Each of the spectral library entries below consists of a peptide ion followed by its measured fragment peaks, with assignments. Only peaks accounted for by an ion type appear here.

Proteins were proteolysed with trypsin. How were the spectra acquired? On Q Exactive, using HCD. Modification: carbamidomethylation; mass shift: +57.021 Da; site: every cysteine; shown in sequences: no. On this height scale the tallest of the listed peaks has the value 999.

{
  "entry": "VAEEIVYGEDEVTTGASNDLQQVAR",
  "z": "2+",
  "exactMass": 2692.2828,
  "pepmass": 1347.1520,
  "moz": [246.1559, 300.1555, 330.1292, 345.2244, 372.1762, 429.1976, 443.2125, 473.2834, 514.2871, 542.2817, 601.3416, 613.3577, 641.3505, 714.4262, 804.4137, 829.4550, 861.4352, 943.4968, 990.4766, 1030.5271, 1101.5648, 1105.5061, 1158.5863, 1234.5488, 1259.6350, 1333.6176, 1360.6819, 1459.7493, 1588.7920, 1703.8226, 1832.8638, 1889.8870, 2052.9592, 2152.0212],
  "rel": [235, 83, 107, 134, 81, 340, 186, 185, 206, 598, 166, 75, 445, 180, 217, 98, 79, 146, 90, 470, 188, 69, 635, 182, 462, 128, 999, 301, 193, 286, 151, 785, 678, 258],
  "ion": ["y2", "b3", "int AEE", "y3", "int EEI", "b4", "int AEEI", "y4", "a5", "b5", "y5", "a6", "b6", "y6", "b7", "y7", "b8", "y8", "b9", "y9", "y10", "b10", "y11", "b11", "y12", "b12", "y13", "y14", "y15", "y16", "y17", "y18", "y19", "y20"]
}
Confidence: 99%

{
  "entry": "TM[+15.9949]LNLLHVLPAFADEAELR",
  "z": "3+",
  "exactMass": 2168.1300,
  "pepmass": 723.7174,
  "moz": [169.0970, 175.1189, 249.0901, 288.2022, 341.2196, 420.2254, 469.7599, 488.2828, 526.3032, 559.7766, 617.3248, 732.3515, 734.3803, 803.3871, 839.4446, 904.4796, 938.5129, 950.4547, 961.0297, 1021.4942, 1051.5975, 1118.5476, 1219.6860, 1231.6328],
  "rel": [174, 124, 234, 140, 84, 504, 392, 149, 82, 272, 248, 399, 90, 406, 110, 78, 203, 341, 135, 186, 280, 999, 91, 181],
  "ion": ["int PA", "y1", "b2", "y2", "int LNL", "b7²⁺", "b8²⁺", "y4", "b9²⁺", "y10²⁺", "y5", "y6", "y13²⁺", "y7", "b7", "y16²⁺", "b8", "y8", "y17²⁺", "y9", "b9", "y10", "b11", "y11"]
}
Confidence: 99%